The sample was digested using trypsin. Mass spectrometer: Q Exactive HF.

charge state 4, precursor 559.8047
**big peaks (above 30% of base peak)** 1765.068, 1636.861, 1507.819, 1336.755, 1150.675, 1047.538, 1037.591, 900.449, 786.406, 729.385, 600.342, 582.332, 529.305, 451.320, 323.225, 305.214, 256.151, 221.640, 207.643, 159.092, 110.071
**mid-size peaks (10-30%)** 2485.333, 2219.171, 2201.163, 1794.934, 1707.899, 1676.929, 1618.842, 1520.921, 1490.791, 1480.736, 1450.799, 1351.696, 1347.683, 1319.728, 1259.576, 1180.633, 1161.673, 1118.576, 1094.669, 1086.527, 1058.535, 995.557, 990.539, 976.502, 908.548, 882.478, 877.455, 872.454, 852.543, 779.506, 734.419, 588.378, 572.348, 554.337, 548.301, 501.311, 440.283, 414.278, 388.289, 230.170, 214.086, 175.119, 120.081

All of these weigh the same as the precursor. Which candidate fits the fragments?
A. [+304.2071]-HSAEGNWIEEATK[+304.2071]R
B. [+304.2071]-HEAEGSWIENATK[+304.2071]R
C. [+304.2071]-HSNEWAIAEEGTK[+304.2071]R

(A)

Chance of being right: 99%
Labelled peaks:
immonium H: 110.071
immonium W: 159.092
y1: 175.119
b1^2: 221.640
b2-H2O^2: 256.151
whole tag: 305.214
a1: 414.278
a2: 501.311
b2: 529.305
a3: 572.348
b3-H2O: 582.332
b3: 600.342
b4: 729.385
y4: 779.506
b5: 786.406
a6: 872.454
b6: 900.449
y5: 908.548
y6: 1037.591
a7: 1058.535
b7: 1086.527
y7: 1150.675
y8-NH3: 1319.728
y8: 1336.755
y9: 1450.799
y10-NH3: 1490.791
y10: 1507.819
y11-H2O: 1618.842
y11: 1636.861
y12: 1707.899
y13: 1794.934